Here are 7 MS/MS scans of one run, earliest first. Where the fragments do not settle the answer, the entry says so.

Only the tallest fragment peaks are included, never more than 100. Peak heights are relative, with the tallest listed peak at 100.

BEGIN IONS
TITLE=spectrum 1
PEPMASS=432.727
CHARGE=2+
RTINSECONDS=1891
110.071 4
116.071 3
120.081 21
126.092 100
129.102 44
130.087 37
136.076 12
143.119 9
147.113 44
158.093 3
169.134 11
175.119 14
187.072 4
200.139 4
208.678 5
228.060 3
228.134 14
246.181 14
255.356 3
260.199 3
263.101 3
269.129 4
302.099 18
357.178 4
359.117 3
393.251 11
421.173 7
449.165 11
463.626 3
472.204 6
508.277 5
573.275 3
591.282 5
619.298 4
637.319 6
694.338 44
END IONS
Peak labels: 147.113 (y1), 246.181 (y2), 393.251 (y3), 508.277 (y4), 637.319 (y5), 694.338 (y6), 228.134 (b2), 357.178 (b3), 472.204 (b4), 129.102 (y1-H2O), 130.087 (y1-NH3), 143.119 (a1), 200.139 (a2), 187.072 (int GE), 263.101 (int DF), 302.099 (int GED), 449.165 (int GEDF), 120.081 (immonium F)
Assignment: [+42.0106]-KGEDFVK (confidence 0.80); alternatively K[+42.0106]GEDFVK (confidence 0.10)
The fragments leave the site open.
Precursor neutral mass: 863.439 Da

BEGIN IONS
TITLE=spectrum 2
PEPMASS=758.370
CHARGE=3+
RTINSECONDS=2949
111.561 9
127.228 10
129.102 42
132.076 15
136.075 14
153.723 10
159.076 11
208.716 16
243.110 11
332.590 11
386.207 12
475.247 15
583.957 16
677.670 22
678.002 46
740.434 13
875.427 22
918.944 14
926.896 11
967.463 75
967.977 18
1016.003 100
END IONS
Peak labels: 967.463 (y17^2), 243.110 (b2), 875.427 (b16^2), 918.944 (b17^2)
Assignment: NQPPSPE[+14.0157]FVARPVGVC[+57.0215]SMMR (confidence 0.15); alternatively NQPPSPEFVAR[+14.0157]PVGVC[+57.0215]SMMR (confidence 0.15); alternatively anything else (confidence 0.70)
The fragments leave the site open.
Precursor neutral mass: 2272.088 Da

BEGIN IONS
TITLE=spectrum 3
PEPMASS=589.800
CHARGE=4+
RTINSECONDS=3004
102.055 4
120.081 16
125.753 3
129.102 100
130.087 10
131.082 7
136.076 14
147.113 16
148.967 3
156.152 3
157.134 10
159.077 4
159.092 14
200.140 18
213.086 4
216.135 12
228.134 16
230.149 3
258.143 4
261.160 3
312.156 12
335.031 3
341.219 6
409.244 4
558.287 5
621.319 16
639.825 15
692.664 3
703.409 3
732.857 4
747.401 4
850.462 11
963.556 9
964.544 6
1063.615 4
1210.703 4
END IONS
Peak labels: 147.113 (y1), 261.160 (y2), 131.082 (y2^2), 409.244 (b4), 129.102 (y1-H2O), 130.087 (y1-NH3), 102.055 (immonium E)
Assignment: PPTLKGTSDEEDSVLGIARENK (confidence 0.15); alternatively SSMMPGFLSEVNALSAVSSVVNK isolated at M+2 (confidence 0.15); alternatively anything else (confidence 0.70)
More than one sequence is compatible with the scan.
Precursor neutral mass: 2355.171 Da

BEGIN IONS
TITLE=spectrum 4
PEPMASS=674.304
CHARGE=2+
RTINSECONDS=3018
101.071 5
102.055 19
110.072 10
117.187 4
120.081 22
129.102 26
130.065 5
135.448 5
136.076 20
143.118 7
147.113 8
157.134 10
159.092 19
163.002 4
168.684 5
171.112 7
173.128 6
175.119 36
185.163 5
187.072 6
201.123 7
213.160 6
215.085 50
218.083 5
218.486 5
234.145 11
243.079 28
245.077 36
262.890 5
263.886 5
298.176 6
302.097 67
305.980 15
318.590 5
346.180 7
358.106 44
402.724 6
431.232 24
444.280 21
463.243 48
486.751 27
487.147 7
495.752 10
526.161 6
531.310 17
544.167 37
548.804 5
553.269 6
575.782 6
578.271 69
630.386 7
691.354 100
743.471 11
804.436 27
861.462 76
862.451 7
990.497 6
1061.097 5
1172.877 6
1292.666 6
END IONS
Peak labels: 175.119 (y1), 463.243 (y3), 578.271 (y4), 691.354 (y5), 346.180 (y5^2), 804.436 (y6), 402.724 (y6^2), 861.462 (y7), 431.232 (y7^2), 990.497 (y8), 495.752 (y8^2), 553.269 (y9^2), 243.079 (b2), 358.106 (b3), 487.147 (b4), 544.167 (b5), 486.751 (y8-H2O^2), 526.161 (b5-H2O), 215.085 (a2), 143.118 (int GL-CO), 171.112 (int GL), 187.072 (int EG), 245.077 (int DE), 302.097 (int DEG), 102.055 (immonium E)
Assignment: C[+39.9949]VDEGLLDC[+57.0215]KR (confidence 0.75); alternatively anything else (confidence 0.25)
Precursor neutral mass: 1346.593 Da

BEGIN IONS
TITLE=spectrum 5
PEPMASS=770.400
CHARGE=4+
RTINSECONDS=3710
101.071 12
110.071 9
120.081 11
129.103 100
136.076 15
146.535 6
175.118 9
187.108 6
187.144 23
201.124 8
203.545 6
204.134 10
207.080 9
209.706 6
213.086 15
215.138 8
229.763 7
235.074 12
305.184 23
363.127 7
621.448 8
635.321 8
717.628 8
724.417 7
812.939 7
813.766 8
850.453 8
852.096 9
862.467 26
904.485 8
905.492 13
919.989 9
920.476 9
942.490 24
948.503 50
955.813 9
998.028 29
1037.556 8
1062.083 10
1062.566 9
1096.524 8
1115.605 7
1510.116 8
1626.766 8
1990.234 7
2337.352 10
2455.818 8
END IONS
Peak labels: 204.134 (y2), 305.184 (y3), 812.939 (y15^2), 862.467 (y16^2), 919.989 (y17^2), 948.503 (y18^2), 998.028 (y19^2), 1062.083 (y20^2), 905.492 (y25^3), 235.074 (b2), 363.127 (b3), 129.103 (y1-H2O), 187.108 (y2-NH3), 207.080 (a2), 101.071 (immonium Q), 120.081 (immonium F), 136.076 (immonium Y)
Assignment: M[+15.9949]SQYLDSLKVGDVVEFRGPSGLLTYTGK isolated at M+2 (confidence 0.90)
Intensity explained: 56%; Bonds covered: 10 of 27; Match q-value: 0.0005; Precursor neutral mass: 3077.571 Da (M+2 peak); Residues the ladder does not order: M1-S2, Y4-L8, V14-Y25, G27-K28

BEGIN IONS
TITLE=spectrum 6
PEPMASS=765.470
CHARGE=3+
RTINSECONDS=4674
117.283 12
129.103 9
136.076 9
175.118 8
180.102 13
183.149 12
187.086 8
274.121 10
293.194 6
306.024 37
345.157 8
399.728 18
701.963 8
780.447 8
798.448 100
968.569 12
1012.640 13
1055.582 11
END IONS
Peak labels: 175.118 (y1), 798.448 (y7), 399.728 (y7^2), 1055.582 (y10), 1012.640 (b10), 780.447 (y7-H2O)
Assignment: IKTTVLTAALLLSGIPAEVINR isolated at M+1 (confidence 0.60); alternatively anything else (confidence 0.40)
Precursor neutral mass: 2293.388 Da (M+1 peak)

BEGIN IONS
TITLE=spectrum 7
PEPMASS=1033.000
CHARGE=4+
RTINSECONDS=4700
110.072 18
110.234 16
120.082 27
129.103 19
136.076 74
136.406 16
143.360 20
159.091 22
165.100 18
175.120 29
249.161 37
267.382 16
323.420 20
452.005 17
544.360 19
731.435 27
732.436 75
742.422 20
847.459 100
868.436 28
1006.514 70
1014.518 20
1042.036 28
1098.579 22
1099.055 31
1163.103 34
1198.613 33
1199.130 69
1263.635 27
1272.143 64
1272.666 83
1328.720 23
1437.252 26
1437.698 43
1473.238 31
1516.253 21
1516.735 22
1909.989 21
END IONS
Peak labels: 175.120 (y1), 544.360 (y4), 1006.514 (y18^2), 1042.036 (y19^2), 1098.579 (y20^2), 1163.103 (y21^2), 1198.613 (y22^2), 1272.143 (y23^2), 1328.720 (y24^2), 1516.253 (y28^2), 1263.635 (y23-NH3^2), 249.161 (a2), 120.082 (immonium F), 136.076 (immonium Y), 159.091 (immonium W)
Assignment: LYSTSIDMWSAGC[+57.0215]IFAELANAGRPLFPGNDVDDQLKR isolated at M+1 (confidence 0.45); alternatively anything else (confidence 0.55)
Precursor neutral mass: 4127.971 Da (M+1 peak)

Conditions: The sample was taken from Homo sapiens. The study asks whether proteolytic degradation of podocyte cytoskeletal proteins in kidneys donated after brain death relates to post-transplant graft dysfunction. Pooled donor kidney biopsies from suboptimal and good outcome groups were separated by SDS-PAGE, and gel lanes were cut into slices for protein topography and migration analysis (PROTOMAP). Each pool was run in two aliquot lanes. Sample details: run type: fraction series; material: kidney cortex biopsy, pooled; fraction: gel slice 17. Protein digestion was performed with trypsin. Source instrument: Q Exactive HF.